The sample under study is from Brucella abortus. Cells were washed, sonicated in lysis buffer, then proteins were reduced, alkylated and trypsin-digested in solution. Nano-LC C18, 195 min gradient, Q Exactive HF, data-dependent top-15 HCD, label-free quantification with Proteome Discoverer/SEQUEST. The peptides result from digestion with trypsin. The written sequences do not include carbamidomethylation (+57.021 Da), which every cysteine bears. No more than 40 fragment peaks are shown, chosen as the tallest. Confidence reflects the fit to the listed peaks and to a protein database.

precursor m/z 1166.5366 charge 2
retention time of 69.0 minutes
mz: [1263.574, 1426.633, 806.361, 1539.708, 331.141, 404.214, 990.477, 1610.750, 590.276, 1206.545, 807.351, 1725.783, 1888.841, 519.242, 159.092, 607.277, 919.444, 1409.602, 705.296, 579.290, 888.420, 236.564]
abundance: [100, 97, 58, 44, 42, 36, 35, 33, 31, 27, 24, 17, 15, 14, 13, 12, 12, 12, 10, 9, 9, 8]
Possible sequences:
- WGSLYDALYGTDAISEADGAEK, 0.99
Molecular formula: C103H150N24O38; Monoisotopic mass: 2331.0543 Da; Intensity explained: 95%; Protein's organism: Brucella abortus; Precursor neutral mass: 2331.059 Da
Explained peaks: 159.092 (W immonium) | 331.141 (b3) | 404.214 (y4) | 519.242 (y5) | 579.290 (a5) | 590.276 (y6) | 607.277 (b5) | 705.296 (y14-17^2+) | 806.361 (y8) | 888.420 (b8-18) | 919.444 (y9) | 990.477 (y10) | 1206.545 (y12) | 1263.574 (y13) | 1409.602 (y14-17) | 1426.633 (y14) | 1539.708 (y15) | 1610.750 (y16) | 1725.783 (y17) | 1888.841 (y18)